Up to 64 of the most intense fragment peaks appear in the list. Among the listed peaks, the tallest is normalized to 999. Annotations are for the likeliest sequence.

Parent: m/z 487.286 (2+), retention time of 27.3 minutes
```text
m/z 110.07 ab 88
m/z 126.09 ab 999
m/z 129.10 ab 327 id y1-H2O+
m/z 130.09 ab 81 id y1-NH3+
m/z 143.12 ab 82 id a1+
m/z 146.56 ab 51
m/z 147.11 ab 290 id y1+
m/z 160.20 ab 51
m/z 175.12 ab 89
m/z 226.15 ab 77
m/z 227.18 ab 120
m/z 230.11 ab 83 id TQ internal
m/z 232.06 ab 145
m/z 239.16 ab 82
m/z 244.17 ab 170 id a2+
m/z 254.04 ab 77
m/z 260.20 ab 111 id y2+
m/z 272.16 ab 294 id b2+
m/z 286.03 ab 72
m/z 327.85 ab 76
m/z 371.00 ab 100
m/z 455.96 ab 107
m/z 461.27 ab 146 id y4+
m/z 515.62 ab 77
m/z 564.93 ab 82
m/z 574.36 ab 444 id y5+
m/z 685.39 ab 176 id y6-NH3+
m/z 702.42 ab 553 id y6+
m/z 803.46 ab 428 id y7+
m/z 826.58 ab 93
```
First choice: (+42.01)-KTQINSLK
Match confidence: 99%
Formula: C42H76N12O14
Share of listed intensity explained: 57%
Bonds covered: 6 of 7
Observed mass: 972.557 Da
Order not fixed by the main ion series: N5-S6

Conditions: The origin of the sample is Homo sapiens. Protease: trypsin. Fragmentation used: HCD.